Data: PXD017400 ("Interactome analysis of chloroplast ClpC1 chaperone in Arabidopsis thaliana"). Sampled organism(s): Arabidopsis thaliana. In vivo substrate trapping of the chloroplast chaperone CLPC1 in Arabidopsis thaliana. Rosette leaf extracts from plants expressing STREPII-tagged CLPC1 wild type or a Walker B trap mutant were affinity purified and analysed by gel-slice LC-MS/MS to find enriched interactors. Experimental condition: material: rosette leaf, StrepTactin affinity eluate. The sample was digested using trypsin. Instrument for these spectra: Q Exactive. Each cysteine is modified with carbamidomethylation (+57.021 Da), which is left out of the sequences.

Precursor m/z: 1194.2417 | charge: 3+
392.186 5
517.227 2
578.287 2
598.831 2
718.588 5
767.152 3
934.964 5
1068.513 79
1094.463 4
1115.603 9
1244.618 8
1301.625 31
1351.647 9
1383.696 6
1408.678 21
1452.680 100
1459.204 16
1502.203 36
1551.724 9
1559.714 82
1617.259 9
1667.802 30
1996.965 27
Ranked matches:
- SVYIDSTNVDDYLVESISKPATDPNAGEVYYR [60%]
Observed mass: 3579.703 Da
Peaks accounted for: y13 = 1452.680; y28²⁺ = 1559.714; y9 = 1068.513; y27²⁺ = 1502.203; y23²⁺ = 1301.625; y15 = 1667.802; y18 = 1996.965; b5 = 578.287